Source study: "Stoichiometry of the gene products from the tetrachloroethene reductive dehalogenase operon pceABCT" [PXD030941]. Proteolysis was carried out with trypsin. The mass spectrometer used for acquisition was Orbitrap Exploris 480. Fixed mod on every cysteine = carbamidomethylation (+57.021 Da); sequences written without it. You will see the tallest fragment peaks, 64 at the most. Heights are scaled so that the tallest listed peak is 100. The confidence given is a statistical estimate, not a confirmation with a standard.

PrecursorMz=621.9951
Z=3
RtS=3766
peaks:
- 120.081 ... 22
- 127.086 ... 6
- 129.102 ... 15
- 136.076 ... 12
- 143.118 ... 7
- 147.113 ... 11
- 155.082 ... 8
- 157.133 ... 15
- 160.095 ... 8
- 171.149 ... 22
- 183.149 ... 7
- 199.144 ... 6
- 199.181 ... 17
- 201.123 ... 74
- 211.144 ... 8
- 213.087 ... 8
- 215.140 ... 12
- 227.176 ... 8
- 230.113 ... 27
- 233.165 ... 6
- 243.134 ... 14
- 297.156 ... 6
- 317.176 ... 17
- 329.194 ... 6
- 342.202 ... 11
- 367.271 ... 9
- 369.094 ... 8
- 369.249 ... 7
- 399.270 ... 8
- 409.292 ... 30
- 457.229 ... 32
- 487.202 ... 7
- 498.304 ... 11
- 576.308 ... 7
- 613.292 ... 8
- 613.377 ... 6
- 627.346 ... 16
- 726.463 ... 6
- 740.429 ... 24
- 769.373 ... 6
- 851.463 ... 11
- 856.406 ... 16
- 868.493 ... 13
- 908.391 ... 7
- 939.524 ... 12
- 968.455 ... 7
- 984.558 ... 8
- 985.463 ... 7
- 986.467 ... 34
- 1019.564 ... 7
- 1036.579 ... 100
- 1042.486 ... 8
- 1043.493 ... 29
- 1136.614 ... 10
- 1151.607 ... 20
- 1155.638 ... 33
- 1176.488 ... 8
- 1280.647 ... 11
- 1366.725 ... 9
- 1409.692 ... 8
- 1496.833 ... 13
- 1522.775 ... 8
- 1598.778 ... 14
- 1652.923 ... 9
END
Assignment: DIILEEDPAQIETHLK (confidence 0.99)
Molecular formula: C82H134N20O29 | Precursor mass error: +0.5 ppm | Intensity explained: 39% | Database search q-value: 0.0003 | Residues whose order the peaks leave open: D1-I3, T13-L15
Fragment ions: 147.11 y1; 498.30 y4; 627.35 y5; 740.43 y6; 868.49 y7; 939.52 y8; 1036.58 y9; 1151.61 y10; 576.31 y10++; 1280.65 y11; 1409.69 y12; 1522.78 y13; 342.20 b3; 129.10 y1-H2O; 851.46 y7-NH3; 201.12 a2; 297.16 internal PAQ; 487.20 internal LEED